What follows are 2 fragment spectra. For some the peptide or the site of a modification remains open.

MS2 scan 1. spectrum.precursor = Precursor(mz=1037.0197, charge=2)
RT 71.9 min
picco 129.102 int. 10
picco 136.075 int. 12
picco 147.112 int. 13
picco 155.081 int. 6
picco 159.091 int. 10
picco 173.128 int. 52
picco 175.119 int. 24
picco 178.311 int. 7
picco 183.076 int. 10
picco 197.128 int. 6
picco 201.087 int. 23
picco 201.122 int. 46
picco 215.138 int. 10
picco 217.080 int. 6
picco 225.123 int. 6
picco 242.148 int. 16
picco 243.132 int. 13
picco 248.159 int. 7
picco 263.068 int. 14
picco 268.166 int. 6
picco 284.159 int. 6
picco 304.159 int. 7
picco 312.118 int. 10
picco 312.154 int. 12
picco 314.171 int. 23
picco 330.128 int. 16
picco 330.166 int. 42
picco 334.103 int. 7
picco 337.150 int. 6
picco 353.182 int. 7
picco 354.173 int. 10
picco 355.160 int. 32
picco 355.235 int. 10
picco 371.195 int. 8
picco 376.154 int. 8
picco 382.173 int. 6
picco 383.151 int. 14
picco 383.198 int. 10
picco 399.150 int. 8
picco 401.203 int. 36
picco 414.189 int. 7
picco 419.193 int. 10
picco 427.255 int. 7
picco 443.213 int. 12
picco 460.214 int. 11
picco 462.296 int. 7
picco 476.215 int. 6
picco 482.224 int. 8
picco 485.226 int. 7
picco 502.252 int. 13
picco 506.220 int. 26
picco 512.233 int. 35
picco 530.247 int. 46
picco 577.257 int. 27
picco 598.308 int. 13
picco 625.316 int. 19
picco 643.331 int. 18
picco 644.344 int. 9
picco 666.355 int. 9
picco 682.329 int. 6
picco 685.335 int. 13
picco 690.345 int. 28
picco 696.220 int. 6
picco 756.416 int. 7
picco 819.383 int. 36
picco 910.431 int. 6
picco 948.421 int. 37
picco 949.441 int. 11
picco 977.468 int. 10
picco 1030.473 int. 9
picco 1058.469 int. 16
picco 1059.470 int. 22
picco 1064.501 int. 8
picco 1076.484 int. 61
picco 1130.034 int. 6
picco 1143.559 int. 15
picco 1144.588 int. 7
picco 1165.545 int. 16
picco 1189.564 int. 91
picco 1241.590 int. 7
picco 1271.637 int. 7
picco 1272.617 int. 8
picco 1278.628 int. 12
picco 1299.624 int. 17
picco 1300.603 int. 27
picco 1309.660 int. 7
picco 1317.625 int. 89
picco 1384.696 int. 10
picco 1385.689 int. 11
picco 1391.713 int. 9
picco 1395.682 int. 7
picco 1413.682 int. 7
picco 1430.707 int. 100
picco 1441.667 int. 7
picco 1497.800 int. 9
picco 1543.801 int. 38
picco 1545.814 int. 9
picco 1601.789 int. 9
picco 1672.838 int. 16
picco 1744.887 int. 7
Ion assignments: {"y1 +R": 175.12, "y2 +E": 304.16, "y3 +S(fo)": 419.19, "y4 +S": 506.22, "y5 +A": 577.26, "y6 +L": 690.35, "y7 +E": 819.38, "y8 +E": 948.42, "y9 +Q": 1076.48, "y10 +L": 1189.56, "y11 +Q": 1317.63, "y12 +L": 1430.71, "y13 +I": 1543.80, "y14 +E": 1672.84, "b2 +SL": 201.12, "b3 +E": 330.17, "b4 +A": 401.20, "b5 +E": 530.25, "b6 +I": 643.33, "b7 +L": 756.42, "y9-H2O": 1058.47, "y9-NH3": 1059.47, "y11-H2O": 1299.62, "y11-NH3": 1300.60, "y12-NH3": 1413.68, "b3-H2O": 312.15, "b4-H2O": 383.20, "b5-H2O": 512.23, "b6-H2O": 625.32, "a2": 173.13, "a5": 502.25, "int(EA-H2O)": 183.08, "int(EA)": 201.09, "int(LE-CO)": 215.14, "int(LE-H2O)": 225.12, "int(LQ)": 242.15, "int(LE)": 243.13, "int(EAE-H2O)": 312.12, "int(LEA)": 314.17, "int(EAE)": 330.13, "int(LQE-H2O)": 353.18, "int(ILQ)": 355.24, "int(LQE)": 371.20, "int(AEIL)": 427.26, "int(LEAE)": 443.21}
Top candidate: SLEAEILQLQEELASS(fo)ER (moderate, 75%) / SLEAEILQLQEELAS(fo)SER (very weak, 15%)
The peaks do not settle the modification site.
Precursor neutral mass: 2072.025 Da

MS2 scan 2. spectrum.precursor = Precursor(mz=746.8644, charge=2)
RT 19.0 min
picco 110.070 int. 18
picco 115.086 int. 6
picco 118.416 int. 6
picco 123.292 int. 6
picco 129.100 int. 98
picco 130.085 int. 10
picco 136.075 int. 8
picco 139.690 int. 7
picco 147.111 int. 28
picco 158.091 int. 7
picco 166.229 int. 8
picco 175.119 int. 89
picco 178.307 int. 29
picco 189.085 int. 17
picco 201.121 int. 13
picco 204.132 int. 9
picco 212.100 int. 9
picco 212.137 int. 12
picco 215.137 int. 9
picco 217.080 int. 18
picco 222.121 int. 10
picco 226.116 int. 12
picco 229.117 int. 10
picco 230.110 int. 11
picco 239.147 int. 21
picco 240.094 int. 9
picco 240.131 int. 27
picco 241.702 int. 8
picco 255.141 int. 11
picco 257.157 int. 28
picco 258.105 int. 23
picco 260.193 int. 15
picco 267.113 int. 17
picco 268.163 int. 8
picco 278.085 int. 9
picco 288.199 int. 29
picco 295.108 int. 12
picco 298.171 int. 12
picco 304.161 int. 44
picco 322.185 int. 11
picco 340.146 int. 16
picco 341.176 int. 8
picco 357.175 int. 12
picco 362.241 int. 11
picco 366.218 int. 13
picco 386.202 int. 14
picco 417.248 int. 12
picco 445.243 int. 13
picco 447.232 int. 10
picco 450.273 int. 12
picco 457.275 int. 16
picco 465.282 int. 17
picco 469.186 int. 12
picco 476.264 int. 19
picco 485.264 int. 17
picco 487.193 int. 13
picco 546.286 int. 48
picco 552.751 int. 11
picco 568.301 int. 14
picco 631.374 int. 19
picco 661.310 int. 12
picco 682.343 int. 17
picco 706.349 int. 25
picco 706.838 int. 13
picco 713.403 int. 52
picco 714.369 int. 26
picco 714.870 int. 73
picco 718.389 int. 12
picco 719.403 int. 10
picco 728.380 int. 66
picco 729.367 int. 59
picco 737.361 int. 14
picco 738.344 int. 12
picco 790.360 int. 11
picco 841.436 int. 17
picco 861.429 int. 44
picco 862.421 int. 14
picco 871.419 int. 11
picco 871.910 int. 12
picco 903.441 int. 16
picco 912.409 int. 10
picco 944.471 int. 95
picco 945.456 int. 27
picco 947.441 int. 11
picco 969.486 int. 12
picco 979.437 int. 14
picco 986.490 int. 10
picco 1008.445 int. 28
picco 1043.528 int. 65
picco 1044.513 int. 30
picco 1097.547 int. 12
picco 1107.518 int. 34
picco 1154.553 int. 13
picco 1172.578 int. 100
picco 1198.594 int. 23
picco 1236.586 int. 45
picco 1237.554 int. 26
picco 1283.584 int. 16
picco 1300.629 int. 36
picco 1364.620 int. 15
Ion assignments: {"y1 +R": 175.12, "y2 +E": 304.16, "y4 +LE": 546.29, "y5 +D": 661.31, "y7 +IS": 861.43, "y8 +M(ox)": 1008.45, "y9 +V": 1107.52, "y10 +E": 1236.59, "y11 +Q": 1364.62, "b2 +KQ": 257.16, "b3 +E": 386.20, "b4 +V": 485.26, "b8": 947.44, "y1-NH3": 158.09, "y10-CH4SO": 1172.58, "b2-H2O": 239.15, "b2-NH3": 240.13, "b9-NH3": 1043.53, "b11-H2O": 1300.63, "a4": 457.28, "prec-CH4SO^2+": 714.87, "prec-NH3^2+": 738.34, "int(QEV)": 357.18}
Top candidate: KQEVM(ox)ISDLEER (very strong, 99%)
Mods: oxidation on M5
Precursor neutral mass: 1491.714 Da
Peptide ends: one end was not made by the enzyme
Residues whose order the peaks leave open: I6-S7, L9-E10

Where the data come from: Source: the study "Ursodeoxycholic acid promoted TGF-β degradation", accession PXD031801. Sample origin: Mus musculus. Immunoprecipitates run into SDS-PAGE separation gel, excised, in-gel trypsin digestion; nano reverse-phase C18 capillary LC (acetonitrile/formic acid gradient), ESI, Orbitrap Fusion Lumos / Q Exactive tandem MS. The digestion used trypsin. Spectra were acquired by HCD fragmentation; the instrument was Orbitrap Fusion Lumos.